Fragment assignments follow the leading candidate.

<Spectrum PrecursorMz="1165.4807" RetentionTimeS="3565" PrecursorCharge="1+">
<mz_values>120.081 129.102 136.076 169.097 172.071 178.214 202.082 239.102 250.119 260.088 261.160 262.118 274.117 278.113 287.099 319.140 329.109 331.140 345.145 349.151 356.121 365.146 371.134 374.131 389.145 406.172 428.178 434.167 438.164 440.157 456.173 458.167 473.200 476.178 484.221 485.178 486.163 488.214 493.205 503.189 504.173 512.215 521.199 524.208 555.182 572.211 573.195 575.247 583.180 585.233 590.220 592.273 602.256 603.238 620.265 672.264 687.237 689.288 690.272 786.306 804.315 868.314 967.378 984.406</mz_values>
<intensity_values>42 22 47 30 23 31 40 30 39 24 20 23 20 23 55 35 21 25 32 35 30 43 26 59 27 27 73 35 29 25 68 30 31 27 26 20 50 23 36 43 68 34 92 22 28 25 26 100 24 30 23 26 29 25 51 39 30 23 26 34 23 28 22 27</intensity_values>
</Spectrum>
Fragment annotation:
120.081  imm F
136.076  imm Y
260.088  int SDG
287.099  int DGN
319.140  int GNF
331.140  int NFS-H2O
345.145  y(2)
349.151  int NFS
365.146  int SNY
374.131  int SDGN
406.172  int GNFS
434.167  int DGNF
456.173  b(5)-NH3
473.200  b(5)
512.215  int FSNY
592.273  a(6)
602.256  b(6)-H2O
603.238  b(6)-NH3
620.265  b(6)
689.288  b(7)-H2O
690.272  b(7)-NH3
804.315  b(8)-NH3
967.378  b(9)-NH3
984.406  b(9)
Best candidate: VSDGNFSNYY
Assignment confidence: 90%
Modifications: none
Elemental formula: C52H68N12O19
Backbone bonds with an ion: 4 of 9
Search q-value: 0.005
Source protein: Terminal nucleotidyltransferase 5C (TENT5C, Q5VWP2)
Position in protein: 363-372
Protein's organism: Homo sapiens
Order not fixed by the main ion series: V1-N5, S7-N8

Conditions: The material is from Homo sapiens. No protease was added before measurement. Data were collected with HCD fragmentation on Orbitrap Fusion Lumos.